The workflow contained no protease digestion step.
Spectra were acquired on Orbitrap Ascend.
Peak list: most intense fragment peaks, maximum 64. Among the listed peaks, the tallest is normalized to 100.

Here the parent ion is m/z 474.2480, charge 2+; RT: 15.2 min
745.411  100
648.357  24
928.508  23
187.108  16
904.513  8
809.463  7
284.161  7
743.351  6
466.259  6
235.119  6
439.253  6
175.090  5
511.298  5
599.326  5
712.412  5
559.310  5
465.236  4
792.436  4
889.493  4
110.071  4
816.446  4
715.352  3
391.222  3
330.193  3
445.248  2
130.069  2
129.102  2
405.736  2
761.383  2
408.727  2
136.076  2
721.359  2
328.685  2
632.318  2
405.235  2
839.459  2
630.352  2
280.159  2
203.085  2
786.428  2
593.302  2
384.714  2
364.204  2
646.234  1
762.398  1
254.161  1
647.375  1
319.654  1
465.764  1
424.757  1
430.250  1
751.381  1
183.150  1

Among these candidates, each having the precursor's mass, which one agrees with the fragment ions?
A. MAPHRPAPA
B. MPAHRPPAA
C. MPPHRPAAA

A (MAPHRPAPA). Matched b and y fragment ions: 9 for A, 5 for B and 2 for C.

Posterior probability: 99%
Peak annotations:
m/z 110.071: immonium H
m/z 175.090: a2
m/z 187.108: y2
m/z 203.085: b2
m/z 235.119: int. PH
m/z 254.161: int. RP
m/z 391.222: int. PHR
m/z 408.727: y8++
m/z 511.298: y5
m/z 559.310: int. PHRPA
m/z 593.302: b5
m/z 648.357: y6
m/z 745.411: y7
m/z 761.383: b7
m/z 816.446: y8